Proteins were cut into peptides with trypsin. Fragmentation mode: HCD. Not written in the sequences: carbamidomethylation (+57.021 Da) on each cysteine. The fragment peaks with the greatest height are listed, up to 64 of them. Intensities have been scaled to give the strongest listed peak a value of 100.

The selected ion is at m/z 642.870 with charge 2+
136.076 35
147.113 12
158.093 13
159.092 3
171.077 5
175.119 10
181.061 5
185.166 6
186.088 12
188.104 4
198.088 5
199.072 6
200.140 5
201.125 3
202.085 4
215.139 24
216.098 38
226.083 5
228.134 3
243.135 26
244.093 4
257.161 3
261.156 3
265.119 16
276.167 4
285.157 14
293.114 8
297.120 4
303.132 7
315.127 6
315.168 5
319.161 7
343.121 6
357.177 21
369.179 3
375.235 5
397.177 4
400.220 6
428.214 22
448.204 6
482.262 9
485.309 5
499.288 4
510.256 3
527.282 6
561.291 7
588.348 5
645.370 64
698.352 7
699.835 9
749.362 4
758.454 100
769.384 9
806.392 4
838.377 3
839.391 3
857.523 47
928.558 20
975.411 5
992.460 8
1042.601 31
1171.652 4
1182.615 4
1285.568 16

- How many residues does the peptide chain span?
  Peptide length = 12 residues.

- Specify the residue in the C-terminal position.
  R, arginine.

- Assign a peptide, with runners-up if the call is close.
  LENAVIGNVVTR
Confidence in the match: confident, 99%

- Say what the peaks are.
  y1-NH3 (158.093); y1 (175.119); NA internal (186.088); VT internal (201.125); a2 (215.139); EN-CO internal (216.098); EN-H2O internal (226.083); b2 (243.135); EN internal (244.093); y2 (276.167); NAV internal (285.157); b3 (357.177); y3 (375.235); a4 (400.220); b4 (428.214); a5 (499.288); b5-NH3 (510.256); b5 (527.282); y5 (588.348); y6 (645.370); y7 (758.454); y8 (857.523); y9 (928.558); y10 (1042.601); y11 (1171.652)

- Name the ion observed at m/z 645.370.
  The peak at m/z 645.370 is the ion y6, which here means the last 6 residues (GNVVTR), charge 1+.